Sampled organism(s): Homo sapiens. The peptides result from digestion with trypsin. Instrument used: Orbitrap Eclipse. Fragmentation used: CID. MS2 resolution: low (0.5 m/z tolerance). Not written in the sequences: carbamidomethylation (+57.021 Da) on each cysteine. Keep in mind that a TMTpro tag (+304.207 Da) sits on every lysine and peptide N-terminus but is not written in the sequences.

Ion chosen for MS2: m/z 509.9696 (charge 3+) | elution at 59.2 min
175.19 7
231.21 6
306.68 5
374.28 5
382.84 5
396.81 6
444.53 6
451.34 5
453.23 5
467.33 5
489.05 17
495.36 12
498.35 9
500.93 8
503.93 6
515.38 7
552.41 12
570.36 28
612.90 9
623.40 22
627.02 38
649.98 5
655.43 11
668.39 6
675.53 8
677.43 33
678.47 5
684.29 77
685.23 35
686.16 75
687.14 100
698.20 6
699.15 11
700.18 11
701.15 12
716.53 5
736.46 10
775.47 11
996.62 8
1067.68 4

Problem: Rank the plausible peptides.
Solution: RAPYIAYLTR
Probability: 99%
Next best: nothing close

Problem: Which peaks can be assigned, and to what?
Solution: 175.19: y1, 231.21: b1(2+), 396.81: b4(2+), 444.53: b5-H2O(2+), 453.23: b5(2+), 489.05: b6(2+), 515.38: b2-NH3, 552.41: y4, 570.36: b7(2+), 623.40: y5, 627.02: b8(2+), 677.43: b9(2+), 736.46: y6, 775.47: b4-NH3, 996.62: y8, 1067.68: y9

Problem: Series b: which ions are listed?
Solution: b1, b4, b5, b6, b7, b8 and b9.